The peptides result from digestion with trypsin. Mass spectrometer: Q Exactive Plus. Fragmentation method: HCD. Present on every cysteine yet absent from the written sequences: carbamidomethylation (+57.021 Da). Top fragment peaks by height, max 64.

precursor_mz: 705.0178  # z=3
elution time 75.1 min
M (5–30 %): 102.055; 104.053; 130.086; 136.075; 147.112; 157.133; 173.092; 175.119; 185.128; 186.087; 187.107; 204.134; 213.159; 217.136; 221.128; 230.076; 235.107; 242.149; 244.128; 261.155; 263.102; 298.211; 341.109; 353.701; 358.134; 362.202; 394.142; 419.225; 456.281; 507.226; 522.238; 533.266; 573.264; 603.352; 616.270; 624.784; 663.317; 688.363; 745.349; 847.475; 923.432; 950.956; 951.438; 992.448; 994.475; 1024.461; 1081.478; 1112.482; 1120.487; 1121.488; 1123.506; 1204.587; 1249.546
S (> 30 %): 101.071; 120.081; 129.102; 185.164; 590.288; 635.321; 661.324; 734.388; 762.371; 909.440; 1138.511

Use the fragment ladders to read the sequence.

The uncharged mass of the precursor at m/z 705.0178 (3+) is 2112.032 Da.

y ions: C-terminus first, starting mass water plus a proton (19.018):
y1 147.112: +128.094 = K
y2 204.134: +57.022 = G
y3 261.155: +57.021 = G
y4 362.202: +101.047 = T
y5 419.225: +57.023 = G
y6 533.266: +114.041 = N
y7 590.288: +57.022 = G
y8 661.324: +71.036 = A
y9 762.371: +101.047 = T
y10 909.440: +147.069 = F
y11 1024.461: +115.021 = D
y 1138.511: +114.050 = possibly N, or G + G
Step from the final y ion to the whole peptide (MH+): 974.53 = a gap that this step does not resolve

Starting from a proton (1.007), the b series reads from the N-terminus:
b2 213.159: +212.152 = a gap consistent with L/I + V
b4 456.281: +243.122 = a gap consistent with D + K, or R + S
b5 603.352: +147.071 = F
b6 734.388: +131.036 = M
b7 847.475: +113.087 = L/I

The complement of y 1138.511 lies 128.06 from b 847.475: Q

Sequence with mass gaps: (212.152 Da)(243.122 Da)FMLQ(114.050 Da)DFTAGNGTGGK. Mass does not tell L from I, so L stands for either.

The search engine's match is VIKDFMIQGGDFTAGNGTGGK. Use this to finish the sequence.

- VI: calculated 212.152, observed 212.152
- KD: calculated 243.122, observed 243.122
- GG: calculated 114.043, observed 114.050
Whole peptide: calculated 2112.031 Da, measured 2112.032.

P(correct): 0.99
Matched peaks: 101.071 immonium Q, 104.053 immonium M, 120.081 immonium F, 129.102 y1-H2O, 130.086 y1-NH3, 147.112 y1, 173.092 y4-NH3++, 185.164 a2, 186.087 internal QG, 187.107 y2-NH3, 204.134 y2, 213.159 b2, 230.076 internal GGD, 235.107 internal DF-CO, 242.149 internal IQ, 244.128 y3-NH3, 261.155 y3, 263.102 internal DF, 358.134 internal QGGD, 362.202 y4, 394.142 internal DFM, 419.225 y5, 456.281 b4, 507.226 internal DFMI, 522.238 internal KDFM, 533.266 y6, 573.264 y7-NH3, 590.288 y7, 603.352 b5, 624.784 y14-H2O++, 661.324 y8, 734.388 b6, 745.349 y9-NH3, 762.371 y9, 847.475 b7, 909.440 y10, 1024.461 y11, 1121.488 y13-NH3, 1138.511 y13, 1249.546 y14-NH3